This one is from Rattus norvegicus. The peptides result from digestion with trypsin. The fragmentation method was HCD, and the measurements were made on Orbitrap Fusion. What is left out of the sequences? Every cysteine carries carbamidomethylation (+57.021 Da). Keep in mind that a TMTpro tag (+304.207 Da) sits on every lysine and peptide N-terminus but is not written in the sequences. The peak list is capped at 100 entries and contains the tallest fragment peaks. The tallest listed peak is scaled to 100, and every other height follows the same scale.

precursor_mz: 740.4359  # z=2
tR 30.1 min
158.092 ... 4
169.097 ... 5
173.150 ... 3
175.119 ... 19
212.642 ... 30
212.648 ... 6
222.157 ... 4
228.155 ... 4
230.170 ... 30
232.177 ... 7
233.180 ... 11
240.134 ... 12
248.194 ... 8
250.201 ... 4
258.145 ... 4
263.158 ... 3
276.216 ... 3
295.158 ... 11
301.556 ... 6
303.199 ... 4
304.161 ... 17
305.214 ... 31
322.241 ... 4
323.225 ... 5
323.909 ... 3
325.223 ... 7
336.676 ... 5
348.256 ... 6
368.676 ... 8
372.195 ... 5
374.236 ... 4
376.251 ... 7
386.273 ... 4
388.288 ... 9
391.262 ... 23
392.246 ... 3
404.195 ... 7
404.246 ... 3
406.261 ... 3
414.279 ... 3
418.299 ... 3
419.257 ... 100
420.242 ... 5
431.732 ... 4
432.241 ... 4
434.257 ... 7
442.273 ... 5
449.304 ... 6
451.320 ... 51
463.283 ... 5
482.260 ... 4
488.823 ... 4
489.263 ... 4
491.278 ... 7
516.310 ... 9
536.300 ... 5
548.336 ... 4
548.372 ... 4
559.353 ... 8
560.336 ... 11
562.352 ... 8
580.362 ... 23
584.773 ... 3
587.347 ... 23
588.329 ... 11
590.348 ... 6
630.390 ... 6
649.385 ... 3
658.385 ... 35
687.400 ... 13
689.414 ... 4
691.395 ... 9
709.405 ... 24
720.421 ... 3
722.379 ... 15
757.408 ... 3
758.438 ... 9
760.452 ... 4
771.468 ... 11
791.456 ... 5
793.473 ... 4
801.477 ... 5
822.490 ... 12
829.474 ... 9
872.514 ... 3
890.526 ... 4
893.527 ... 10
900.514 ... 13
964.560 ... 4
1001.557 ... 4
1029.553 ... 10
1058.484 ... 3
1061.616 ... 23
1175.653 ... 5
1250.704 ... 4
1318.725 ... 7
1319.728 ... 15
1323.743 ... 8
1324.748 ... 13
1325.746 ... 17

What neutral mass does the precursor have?
Using (m/z − 1.00728) × 2, the mass is 1478.857 Da.

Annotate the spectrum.
451.320 -> y_1 +K, 580.362 -> y_2 +E, 709.405 -> y_3 +E, 822.490 -> y_4 +I, 893.527 -> y_5 +A, 964.560 -> y_6 +A, 1061.616 -> y_7 +P, 419.257 -> b_1 +N, 516.310 -> b_2 +P, 587.347 -> b_3 +A, 658.385 -> b_4 +A, 771.468 -> b_5 +I, 900.514 -> b_6 +E, 1029.553 -> b_7 +E, 562.352 -> y_2-H2O, 691.395 -> y_3-H2O, 391.262 -> a_1, 559.353 -> a_3, 630.390 -> a_4, 872.514 -> a_6, 1001.557 -> a_7, 169.097 -> internal PA, 240.134 -> internal PAA, 482.260 -> internal PAAIE, 305.214 -> tag ion

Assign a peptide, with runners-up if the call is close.
NPAAIEEK
Certainty: almost certain

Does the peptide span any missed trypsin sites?
No missed cleavages.